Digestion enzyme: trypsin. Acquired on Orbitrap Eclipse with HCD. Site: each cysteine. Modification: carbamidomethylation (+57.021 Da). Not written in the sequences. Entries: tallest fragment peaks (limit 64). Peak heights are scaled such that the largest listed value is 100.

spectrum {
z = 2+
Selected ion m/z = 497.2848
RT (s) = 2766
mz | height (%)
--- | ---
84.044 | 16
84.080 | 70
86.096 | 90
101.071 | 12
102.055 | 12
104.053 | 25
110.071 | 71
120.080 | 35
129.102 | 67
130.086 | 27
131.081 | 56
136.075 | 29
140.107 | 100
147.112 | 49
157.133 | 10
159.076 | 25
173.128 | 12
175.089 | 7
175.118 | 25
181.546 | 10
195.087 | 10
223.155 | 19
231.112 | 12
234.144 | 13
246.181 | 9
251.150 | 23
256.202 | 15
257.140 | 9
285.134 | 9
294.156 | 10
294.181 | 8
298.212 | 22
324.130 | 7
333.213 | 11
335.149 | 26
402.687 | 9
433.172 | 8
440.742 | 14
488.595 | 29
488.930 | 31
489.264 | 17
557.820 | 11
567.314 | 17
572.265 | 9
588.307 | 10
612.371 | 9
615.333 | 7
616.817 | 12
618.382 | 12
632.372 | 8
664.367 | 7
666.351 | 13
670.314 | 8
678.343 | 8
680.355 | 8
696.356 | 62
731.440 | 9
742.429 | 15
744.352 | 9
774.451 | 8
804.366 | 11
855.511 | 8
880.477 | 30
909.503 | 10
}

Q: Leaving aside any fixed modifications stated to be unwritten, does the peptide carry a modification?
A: Yes. Modification(s): propionylation on K2.

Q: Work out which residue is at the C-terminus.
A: Lysine, symbol K.

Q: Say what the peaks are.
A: [(84.044, "imm(E-18)"), (84.080, "imm(K-17)"), (86.096, "imm(L/I)"), (102.055, "imm(E)"), (129.102, "y1-18"), (130.086, "y1-17"), (136.075, "imm(Y)"), (147.112, "y1"), (246.181, "y2"), (298.212, "b2"), (333.213, "y3"), (440.742, "y7^2"), (567.314, "y5"), (678.343, "y6-18"), (696.356, "y6"), (880.477, "y7")]

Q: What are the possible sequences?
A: LK[+56.0262]EAYSVK
Estimated confidence: 90%

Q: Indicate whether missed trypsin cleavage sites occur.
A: No missed sites.